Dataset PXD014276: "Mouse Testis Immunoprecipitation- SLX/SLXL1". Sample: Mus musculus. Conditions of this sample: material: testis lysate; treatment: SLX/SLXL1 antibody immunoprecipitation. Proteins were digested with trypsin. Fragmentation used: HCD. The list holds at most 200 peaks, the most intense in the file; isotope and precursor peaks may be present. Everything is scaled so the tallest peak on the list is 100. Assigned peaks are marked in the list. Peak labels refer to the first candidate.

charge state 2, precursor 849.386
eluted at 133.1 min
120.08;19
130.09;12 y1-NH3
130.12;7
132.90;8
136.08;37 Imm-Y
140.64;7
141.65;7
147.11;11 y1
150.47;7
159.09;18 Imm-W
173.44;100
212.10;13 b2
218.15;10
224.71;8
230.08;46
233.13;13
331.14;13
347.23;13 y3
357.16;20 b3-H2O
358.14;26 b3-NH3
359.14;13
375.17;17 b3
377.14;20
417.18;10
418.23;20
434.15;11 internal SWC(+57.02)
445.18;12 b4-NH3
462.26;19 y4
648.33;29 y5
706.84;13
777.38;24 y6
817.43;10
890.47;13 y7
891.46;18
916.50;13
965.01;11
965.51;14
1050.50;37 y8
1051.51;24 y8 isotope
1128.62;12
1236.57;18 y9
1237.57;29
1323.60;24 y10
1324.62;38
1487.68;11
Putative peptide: NPYSWC(+57.02)LEWDSLK
Assignment confidence: 99%
Bond coverage: 10 of 12; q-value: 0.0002; Taxon: Mus musculus; Measured neutral mass: 1696.757 Da